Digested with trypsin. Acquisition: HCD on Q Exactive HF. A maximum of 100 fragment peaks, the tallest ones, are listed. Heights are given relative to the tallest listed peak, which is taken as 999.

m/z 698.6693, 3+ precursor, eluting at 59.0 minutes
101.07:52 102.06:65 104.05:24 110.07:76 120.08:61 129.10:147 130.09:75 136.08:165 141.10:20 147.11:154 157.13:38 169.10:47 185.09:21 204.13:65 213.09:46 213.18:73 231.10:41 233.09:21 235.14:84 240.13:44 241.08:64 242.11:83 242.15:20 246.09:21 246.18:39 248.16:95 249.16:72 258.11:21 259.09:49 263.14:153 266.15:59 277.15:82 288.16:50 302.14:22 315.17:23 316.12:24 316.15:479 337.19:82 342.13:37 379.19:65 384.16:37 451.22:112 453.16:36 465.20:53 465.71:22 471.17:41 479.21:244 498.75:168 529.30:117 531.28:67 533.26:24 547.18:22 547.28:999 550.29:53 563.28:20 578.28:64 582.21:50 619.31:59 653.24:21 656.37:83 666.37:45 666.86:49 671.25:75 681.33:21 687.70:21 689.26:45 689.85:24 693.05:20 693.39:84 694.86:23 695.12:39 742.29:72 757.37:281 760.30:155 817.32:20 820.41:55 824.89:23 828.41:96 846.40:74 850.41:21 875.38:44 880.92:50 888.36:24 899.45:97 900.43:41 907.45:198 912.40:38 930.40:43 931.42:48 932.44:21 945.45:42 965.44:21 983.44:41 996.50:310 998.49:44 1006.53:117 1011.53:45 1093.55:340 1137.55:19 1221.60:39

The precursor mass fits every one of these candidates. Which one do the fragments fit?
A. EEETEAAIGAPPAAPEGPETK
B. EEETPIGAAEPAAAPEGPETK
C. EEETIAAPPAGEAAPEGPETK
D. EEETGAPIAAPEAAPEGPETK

A; EEETEAAIGAPPAAPEGPETK. Count the b and y ions that match: 16 for A, 8 for B, 8 for C and 9 for D.

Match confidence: 0.99
Peak labels: {"a1": 102.06, "y1-18": 129.10, "y1-17": 130.09, "int AP-28": 141.10, "y1": 147.11, "int AP": 169.10, "a2": 231.10, "int PAA": 240.13, "b2-18": 241.08, "int AIG": 242.15, "y2": 248.16, "b2": 259.09, "int APP": 266.15, "int TEA": 302.14, "int APPA": 337.19, "y7^2": 379.19, "b4-18": 471.17, "y10^2": 498.75, "y5": 531.28, "y11^2": 547.28, "int PPAAPE": 563.28, "b6-18": 671.25, "b6": 689.26, "y15-17^2": 694.86, "b7-18": 742.29, "y7": 757.37, "b7": 760.30, "y8": 828.41, "y9": 899.45, "b9-18": 912.40, "b9": 930.40, "b10-18": 983.44, "y10": 996.50, "y11": 1093.55, "y13": 1221.60}